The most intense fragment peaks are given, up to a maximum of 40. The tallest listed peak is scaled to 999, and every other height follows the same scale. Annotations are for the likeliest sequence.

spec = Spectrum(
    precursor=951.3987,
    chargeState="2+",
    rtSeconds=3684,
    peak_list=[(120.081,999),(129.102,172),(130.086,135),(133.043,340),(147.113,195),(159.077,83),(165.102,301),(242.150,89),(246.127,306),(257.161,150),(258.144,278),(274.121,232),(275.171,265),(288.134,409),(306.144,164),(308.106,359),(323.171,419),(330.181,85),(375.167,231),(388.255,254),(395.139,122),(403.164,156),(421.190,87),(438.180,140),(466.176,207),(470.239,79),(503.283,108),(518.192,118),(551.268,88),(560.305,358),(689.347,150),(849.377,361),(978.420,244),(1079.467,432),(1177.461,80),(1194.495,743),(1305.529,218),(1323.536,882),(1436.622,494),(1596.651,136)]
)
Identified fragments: {"y1": 147.113, "y2": 275.171, "y3": 388.255, "y4": 503.283, "y5": 560.305, "y6": 689.347, "y7": 849.377, "y8": 978.420, "y9": 1079.467, "y10": 1194.495, "y11": 1323.536, "y12": 1436.622, "y13": 1596.651, "b2": 159.077, "b3": 306.144, "b4": 466.176, "y1-H2O": 129.102, "y1-NH3": 130.086, "y2-H2O": 257.161, "y2-NH3": 258.144, "y10-NH3": 1177.461, "y11-H2O": 1305.529, "b3-H2O": 288.134, "a4": 438.180, "internal-IQ": 242.150, "internal-C[Carbamidomethyl]L-CO": 246.127, "internal-C[Carbamidomethyl]L": 274.121, "internal-FC[Carbamidomethyl]": 308.106, "internal-SFC[Carbamidomethyl]": 395.139, "internal-C[Carbamidomethyl]LE": 403.164, "internal-FC[Carbamidomethyl]L": 421.190, "internal-C[Carbamidomethyl]LED": 518.192, "F immonium": 120.081, "C(cam) immonium": 133.043}
Sequences that fit:
1. ASFC[Carbamidomethyl]LEDTEC[Carbamidomethyl]EGDIQK - 99%
Mass error: +0.5 ppm | Explained intensity: 89% | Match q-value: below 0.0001 | Taxon: Homo sapiens | Order not shown by the fragments: A1-S2

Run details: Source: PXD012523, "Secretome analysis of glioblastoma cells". Organism(s): Homo sapiens. Sample conditions: strain: LN308 glioblastoma cell line; material: conditioned medium (secretome); medium: serum-free DMEM; extract: ethanol-precipitated proteins, tryptic digest. enzyme=trypsin. The mass spectrometer used was Q Exactive, with HCD as the fragmentation method.